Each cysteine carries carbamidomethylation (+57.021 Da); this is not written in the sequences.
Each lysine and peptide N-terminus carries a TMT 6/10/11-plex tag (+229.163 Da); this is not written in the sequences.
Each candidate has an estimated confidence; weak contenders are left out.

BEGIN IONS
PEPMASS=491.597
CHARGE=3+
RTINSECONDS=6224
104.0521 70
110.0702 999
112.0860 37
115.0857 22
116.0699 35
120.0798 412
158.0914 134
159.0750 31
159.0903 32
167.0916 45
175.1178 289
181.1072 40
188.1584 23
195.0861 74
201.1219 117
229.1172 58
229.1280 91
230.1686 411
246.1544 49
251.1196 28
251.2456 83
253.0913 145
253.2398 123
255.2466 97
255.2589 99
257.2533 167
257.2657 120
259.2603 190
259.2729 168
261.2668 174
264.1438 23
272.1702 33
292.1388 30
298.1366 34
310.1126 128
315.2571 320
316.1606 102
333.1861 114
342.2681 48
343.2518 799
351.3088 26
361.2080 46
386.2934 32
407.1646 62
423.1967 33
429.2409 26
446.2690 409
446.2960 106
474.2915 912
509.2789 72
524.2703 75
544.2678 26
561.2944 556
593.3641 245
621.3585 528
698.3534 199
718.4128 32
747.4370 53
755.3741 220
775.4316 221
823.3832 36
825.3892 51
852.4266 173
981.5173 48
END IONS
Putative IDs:
1. IMFPGHDLSAR: 99%
Chemical formula: C63[13C]4H106N17[15N]O17S | Matched intensity: 81% | Cleavages seen: 10 of 10 | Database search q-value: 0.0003 | Protein: Vitellogenin domain-containing protein (MGAL_10B068583, A0A8B6DJL7) | Protein positions: 1466-1476 | Taxon: Mytilus galloprovincialis | Observed mass: 1471.769 Da | Order not fixed by the main ion series: none
Assigned peaks: 175.12 y1, 246.15 y2, 333.19 y3, 446.27 y4, 561.29 y5, 698.35 y6, 755.37 y7, 852.43 y8, 343.25 b1, 474.29 b2, 621.36 b3, 718.41 b4, 775.43 b5, 158.09 y1-NH3, 229.13 y2-NH3, 316.16 y3-NH3, 429.24 y4-NH3, 544.27 y5-NH3, 315.26 a1, 446.30 a2, 593.36 a3, 747.44 a5, 159.08 SA internal, 167.09 GH-CO internal, 195.09 GH internal, 201.12 LS internal, 229.12 DL internal, 253.09 HD internal, 292.14 PGH internal, 310.11 GHD internal, 407.16 PGHD internal, 423.20 GHDL internal, 104.05 imm. M, 110.07 imm. H, 112.09 imm. R-NH3, 120.08 imm. F, 230.17 whole tag

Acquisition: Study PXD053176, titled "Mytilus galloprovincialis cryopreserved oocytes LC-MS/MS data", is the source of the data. The sample derives from Mytilus galloprovincialis. Experimental condition: material: oocytes; multiplexed conditions: seawater control, DMSO 1.5 M, ethylene glycol 1.5 M, each cryoprotectant with flash freezing or monitored slow freezing; fraction: 7. The digesting enzyme was trypsin. Note that the instrument was LTQ Orbitrap Elite.